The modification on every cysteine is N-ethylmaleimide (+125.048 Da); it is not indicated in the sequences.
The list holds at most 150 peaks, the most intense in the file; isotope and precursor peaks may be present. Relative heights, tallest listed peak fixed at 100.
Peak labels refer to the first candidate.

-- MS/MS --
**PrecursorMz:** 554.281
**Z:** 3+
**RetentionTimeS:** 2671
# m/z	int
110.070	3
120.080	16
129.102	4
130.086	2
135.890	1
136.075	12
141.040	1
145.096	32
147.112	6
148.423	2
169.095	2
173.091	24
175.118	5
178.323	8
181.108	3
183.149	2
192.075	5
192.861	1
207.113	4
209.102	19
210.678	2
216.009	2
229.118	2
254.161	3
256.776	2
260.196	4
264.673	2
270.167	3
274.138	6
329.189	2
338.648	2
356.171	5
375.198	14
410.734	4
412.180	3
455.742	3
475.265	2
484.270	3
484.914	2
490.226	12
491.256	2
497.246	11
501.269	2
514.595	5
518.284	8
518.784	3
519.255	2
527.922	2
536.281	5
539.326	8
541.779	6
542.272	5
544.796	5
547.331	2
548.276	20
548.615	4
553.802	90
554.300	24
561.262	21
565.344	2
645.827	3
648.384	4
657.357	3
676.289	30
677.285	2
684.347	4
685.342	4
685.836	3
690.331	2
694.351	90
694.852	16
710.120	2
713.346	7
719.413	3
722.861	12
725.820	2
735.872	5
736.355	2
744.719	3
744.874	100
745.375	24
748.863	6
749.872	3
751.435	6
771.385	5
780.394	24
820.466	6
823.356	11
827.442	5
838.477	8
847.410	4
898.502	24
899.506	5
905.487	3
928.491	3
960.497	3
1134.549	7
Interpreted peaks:
* 175.118 = y1
* 375.198 = y3
* 490.226 = y4
* 561.262 = y5
* 676.289 = y6
* 338.648 = y6(2+)
* 823.356 = y7
* 412.180 = y7(2+)
* 1134.549 = y10
* 645.827 = y11(2+)
* 694.351 = y12(2+)
* 744.874 = y13(2+)
* 780.394 = y14(2+)
* 173.091 = b2
* 274.138 = b3
* 838.477 = b8
* 735.872 = y13-H2O(2+)
* 736.355 = y13-NH3(2+)
* 771.385 = y14-H2O(2+)
* 719.413 = b7-H2O
* 820.466 = b8-H2O
* 410.734 = b8-H2O(2+)
* 484.270 = b9-H2O(2+)
* 541.779 = b10-H2O(2+)
* 542.272 = b10-NH3(2+)
* 145.096 = a2
* 548.276 = parent-H2O(3+)
* 254.161 = int PR
* 565.344 = int PRPLT
* 120.080 = immonium F
* 548.615 = parent-H2O(3+)+i
* 694.852 = y12(2+)+i
* 745.375 = y13(2+)+i
Assignment: TATPRPLTFDADAER (almost certain, 99%)
Formula: C71H113N21O25
Calculated monoisotopic mass: 1659.8216 Da
Backbone bonds with an ion: 11 of 14
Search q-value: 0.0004
Taxon: Rhodotorula toruloides
Precursor neutral mass: 1659.821 Da

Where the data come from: Species listed for the study: Yarrowia lipolytica and Rhodotorula toruloides. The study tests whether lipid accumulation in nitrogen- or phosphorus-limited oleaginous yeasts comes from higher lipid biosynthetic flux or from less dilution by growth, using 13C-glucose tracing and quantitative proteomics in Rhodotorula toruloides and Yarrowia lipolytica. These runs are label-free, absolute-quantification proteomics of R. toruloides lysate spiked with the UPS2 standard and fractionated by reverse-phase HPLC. Conditions of this sample: strain: IFO0880; material: cells; method: label-free data-dependent acquisition, Orbitrap Fusion Lumos. Peptides were produced with trypsin as the protease. Fragmentation technique: HCD.